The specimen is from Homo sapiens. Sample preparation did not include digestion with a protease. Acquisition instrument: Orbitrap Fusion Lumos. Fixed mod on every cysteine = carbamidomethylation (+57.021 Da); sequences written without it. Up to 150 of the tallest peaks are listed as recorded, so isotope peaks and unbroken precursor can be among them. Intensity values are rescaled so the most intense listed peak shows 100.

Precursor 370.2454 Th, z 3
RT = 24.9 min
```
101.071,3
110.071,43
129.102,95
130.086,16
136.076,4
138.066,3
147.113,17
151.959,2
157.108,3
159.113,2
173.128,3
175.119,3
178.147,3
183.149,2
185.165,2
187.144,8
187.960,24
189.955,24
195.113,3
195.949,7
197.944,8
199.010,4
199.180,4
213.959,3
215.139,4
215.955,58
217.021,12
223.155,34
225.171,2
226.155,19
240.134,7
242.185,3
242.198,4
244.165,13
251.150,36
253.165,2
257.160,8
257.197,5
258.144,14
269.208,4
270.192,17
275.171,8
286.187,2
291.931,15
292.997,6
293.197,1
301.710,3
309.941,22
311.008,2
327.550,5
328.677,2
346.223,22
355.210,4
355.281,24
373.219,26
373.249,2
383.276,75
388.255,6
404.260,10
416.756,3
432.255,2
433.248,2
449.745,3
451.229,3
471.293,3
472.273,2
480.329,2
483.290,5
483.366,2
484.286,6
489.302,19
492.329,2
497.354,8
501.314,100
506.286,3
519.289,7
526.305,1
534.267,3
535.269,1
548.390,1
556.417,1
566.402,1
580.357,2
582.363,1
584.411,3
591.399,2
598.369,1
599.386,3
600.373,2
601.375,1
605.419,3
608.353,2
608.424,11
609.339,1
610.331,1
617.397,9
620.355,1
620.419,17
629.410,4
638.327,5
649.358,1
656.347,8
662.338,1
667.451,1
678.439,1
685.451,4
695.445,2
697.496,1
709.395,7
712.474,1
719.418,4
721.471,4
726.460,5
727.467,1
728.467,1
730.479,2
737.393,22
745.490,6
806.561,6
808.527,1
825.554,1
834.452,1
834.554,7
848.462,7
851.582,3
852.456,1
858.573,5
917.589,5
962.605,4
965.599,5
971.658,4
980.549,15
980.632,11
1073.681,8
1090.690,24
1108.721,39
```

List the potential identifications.
HLLKKTLQK (firm)

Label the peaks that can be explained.
* 147.11 = y1
* 275.17 = y2
* 388.26 = y3
* 489.30 = y4
* 617.40 = y5
* 745.49 = y6
* 373.25 = y6^2
* 858.57 = y7
* 971.66 = y8
* 251.15 = b2
* 492.33 = b4
* 620.42 = b5
* 721.47 = b6
* 834.55 = b7
* 962.61 = b8
* 129.10 = y1-H2O
* 130.09 = y1-NH3
* 257.16 = y2-H2O
* 258.14 = y2-NH3
* 471.29 = y4-H2O
* 472.27 = y4-NH3
* 599.39 = y5-H2O
* 600.37 = y5-NH3
* 728.47 = y6-NH3
* 346.22 = b3-H2O
* 301.71 = b5-H2O^2
* 223.16 = a2
* 806.56 = a7
* 1108.72 = precursor
* 483.37 = LLKK internal
* 101.07 = imm. Q
* 110.07 = imm. H
* 601.38 = y5-NH3 iso1